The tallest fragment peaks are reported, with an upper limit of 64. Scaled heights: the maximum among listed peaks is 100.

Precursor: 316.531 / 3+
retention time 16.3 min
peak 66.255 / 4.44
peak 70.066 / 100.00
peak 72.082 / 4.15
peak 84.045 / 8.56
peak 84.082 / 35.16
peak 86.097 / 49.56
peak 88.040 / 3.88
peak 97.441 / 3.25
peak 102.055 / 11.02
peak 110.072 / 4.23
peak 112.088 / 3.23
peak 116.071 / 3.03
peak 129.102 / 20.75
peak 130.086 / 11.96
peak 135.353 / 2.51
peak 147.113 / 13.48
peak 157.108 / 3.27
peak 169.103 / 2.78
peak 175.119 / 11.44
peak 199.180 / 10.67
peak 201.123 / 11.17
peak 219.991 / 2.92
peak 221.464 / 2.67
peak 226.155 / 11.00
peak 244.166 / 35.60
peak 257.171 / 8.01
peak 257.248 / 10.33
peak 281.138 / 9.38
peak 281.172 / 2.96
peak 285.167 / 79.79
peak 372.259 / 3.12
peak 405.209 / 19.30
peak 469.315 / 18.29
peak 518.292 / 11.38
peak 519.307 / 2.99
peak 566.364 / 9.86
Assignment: RQPPPKPK (very strong)
Modifications: none; Molecular formula: C43H74N14O10; Theoretical neutral mass: 946.5712 Da; Share of listed intensity explained: 66%; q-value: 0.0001; Precursor neutral mass: 946.571 Da
Annotation: Imm-P 70.07, Imm-Q-NH3 84.05, Imm-K-NH3 84.08, Imm-R-NH3 112.09, y1-H2O 129.10, y1-NH3 130.09, y1 147.11, y2-H2O 226.16, y2 244.17, a2 257.17, b2 285.17, y3 372.26, y4 469.32, y5 566.36

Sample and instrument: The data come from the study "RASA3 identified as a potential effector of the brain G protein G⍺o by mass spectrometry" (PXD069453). The sample under study is from Mus musculus. Recorded for this sample: material: whole brain lysate immunoprecipitate; treatment: control IgG IP; extract: gel plug in-gel tryptic digest. Protease: trypsin. Instrument used: Q Exactive Plus.